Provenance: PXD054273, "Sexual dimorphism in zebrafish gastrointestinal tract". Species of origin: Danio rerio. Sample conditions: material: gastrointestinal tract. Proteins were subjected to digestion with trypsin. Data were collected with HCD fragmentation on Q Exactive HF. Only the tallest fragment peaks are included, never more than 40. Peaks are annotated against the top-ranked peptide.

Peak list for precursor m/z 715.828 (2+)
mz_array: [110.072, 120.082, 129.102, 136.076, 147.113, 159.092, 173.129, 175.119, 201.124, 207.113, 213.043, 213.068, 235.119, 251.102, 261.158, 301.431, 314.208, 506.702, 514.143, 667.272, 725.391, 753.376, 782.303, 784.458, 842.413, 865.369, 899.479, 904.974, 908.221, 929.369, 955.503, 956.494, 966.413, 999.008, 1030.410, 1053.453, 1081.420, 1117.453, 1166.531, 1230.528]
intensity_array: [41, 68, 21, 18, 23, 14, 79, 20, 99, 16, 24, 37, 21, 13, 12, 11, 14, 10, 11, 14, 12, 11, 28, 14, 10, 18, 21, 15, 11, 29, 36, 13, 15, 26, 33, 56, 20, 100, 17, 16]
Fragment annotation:
y1 +R: 175.119
y5: 667.272
y6 +D: 782.303
y7 +F: 929.369
y8 +T: 1030.410
y9 +S: 1117.453
y10 +I: 1230.528
b2 +SL: 201.124
b3 +I: 314.208
y7-64: 865.369
y8-64: 966.413
y8-18(2+): 506.702
y9-64: 1053.453
y10-64: 1166.531
a2: 173.129
immonium F: 120.082
Candidate sequences:
  SLISTFDEM[Oxidation]SER - firm
Modified residues: oxidation on M9 | Bonds covered: 7 of 11 | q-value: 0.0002 | Neutral mass: 1429.641 Da | Order not shown by the fragments: S1-L2, E8-E11